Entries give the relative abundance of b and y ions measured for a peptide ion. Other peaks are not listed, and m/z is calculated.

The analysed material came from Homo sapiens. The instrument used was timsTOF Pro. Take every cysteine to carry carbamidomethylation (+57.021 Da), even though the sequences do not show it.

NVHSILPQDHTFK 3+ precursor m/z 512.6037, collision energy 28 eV
436.717 82 y(7)(2+)
438.210 54 b(4)
532.288 71 y(4)
775.373 100 y(6)
872.426 56 y(7)
1098.594 18 y(9)

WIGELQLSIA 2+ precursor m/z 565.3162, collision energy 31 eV
290.171 94 y(3)
357.192 70 b(3)
403.255 84 y(4)
486.235 71 b(4)
599.319 100 b(5)
727.377 65 b(6)
840.461 31 b(7)
927.493 62 b(8)

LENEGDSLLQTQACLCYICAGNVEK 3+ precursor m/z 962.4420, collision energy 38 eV
357.177 55 b(3)
375.224 61 y(3)
445.724 86 y(8)(2+)
527.255 63 y(9)(2+)
546.288 52 y(5)
607.271 34 y(10)(2+)
617.325 73 y(6)
658.268 48 b(6)
663.813 58 y(11)(2+)
745.300 24 b(7)
777.356 57 y(7)
779.347 51 y(13)(2+)
843.376 26 y(14)(2+)
858.384 49 b(8)
890.440 48 y(8)
893.900 50 y(15)(2+)
957.929 59 y(16)(2+)
971.468 45 b(9)
1053.503 37 y(9)
1099.527 45 b(10)
1172.042 54 y(20)(2+)
1200.574 5 b(11)
1213.534 57 y(10)
1322.096 100 y(23)(2+)
1326.618 43 y(11)
1328.633 29 b(12)
1399.670 27 b(13)
1559.701 58 b(14)

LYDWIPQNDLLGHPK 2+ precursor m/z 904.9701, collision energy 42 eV
392.182 71 b(3)
438.246 100 y(4)
578.261 83 b(4)
664.414 76 y(6)
691.345 54 b(5)
893.484 45 y(8)
1021.543 77 y(9)
1118.595 76 y(10)
1231.679 23 y(11)

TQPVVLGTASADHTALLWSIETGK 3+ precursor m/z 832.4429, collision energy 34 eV
426.235 83 b(4)
525.303 64 b(5)
547.309 58 y(5)
634.341 43 y(6)
638.387 40 b(6)
900.960 88 y(17)(2+)
929.471 66 y(18)(2+)
986.013 100 y(19)(2+)
1035.547 87 y(20)(2+)
1133.608 68 y(22)(2+)